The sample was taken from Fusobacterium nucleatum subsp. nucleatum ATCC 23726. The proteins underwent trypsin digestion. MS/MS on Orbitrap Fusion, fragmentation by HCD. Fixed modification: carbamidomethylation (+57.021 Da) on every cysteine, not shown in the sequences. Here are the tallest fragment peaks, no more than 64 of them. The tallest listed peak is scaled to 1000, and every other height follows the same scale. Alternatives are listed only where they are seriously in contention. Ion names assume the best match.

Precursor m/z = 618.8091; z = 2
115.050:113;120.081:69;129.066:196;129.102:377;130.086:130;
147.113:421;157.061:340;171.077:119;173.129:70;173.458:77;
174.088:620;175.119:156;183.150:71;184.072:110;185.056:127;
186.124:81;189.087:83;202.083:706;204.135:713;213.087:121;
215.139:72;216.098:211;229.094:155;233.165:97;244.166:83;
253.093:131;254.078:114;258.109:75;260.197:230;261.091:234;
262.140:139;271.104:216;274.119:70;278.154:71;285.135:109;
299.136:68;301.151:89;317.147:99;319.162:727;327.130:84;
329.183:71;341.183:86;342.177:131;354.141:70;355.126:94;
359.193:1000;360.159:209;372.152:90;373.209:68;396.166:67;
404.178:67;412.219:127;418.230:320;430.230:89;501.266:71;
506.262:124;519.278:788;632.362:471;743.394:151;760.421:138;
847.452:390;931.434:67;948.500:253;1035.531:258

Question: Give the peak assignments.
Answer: {"147.113": "y1 +K", "204.135": "y2 +G", "319.162": "y3 +D", "418.230": "y4 +V", "519.278": "y5 +T", "632.362": "y6 +I", "760.421": "y7 +Q", "847.452": "y8 +S", "948.500": "y9 +T", "1035.531": "y10 +S", "202.083": "b2 +NS", "129.102": "y1-H2O", "130.086": "y1-NH3", "186.124": "y2-H2O", "301.151": "y3-H2O", "501.266": "y5-H2O", "743.394": "y7-NH3", "184.072": "b2-H2O", "185.056": "b2-NH3", "271.104": "b3-H2O", "372.152": "b4-H2O", "174.088": "a2", "171.077": "internal-ST-H2O", "189.087": "internal-ST", "215.139": "internal-IT", "216.098": "internal-SQ", "299.136": "internal-TSQ-H2O", "317.147": "internal-TSQ", "329.183": "internal-SQI", "404.178": "internal-STSQ", "430.230": "internal-TSQI"}

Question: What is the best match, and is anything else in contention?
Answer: NSSTSQITVDGK
Est. probability: 0.99

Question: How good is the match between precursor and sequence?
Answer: The calculated value is m/z 618.8070, and the resulting error is +3.5 ppm.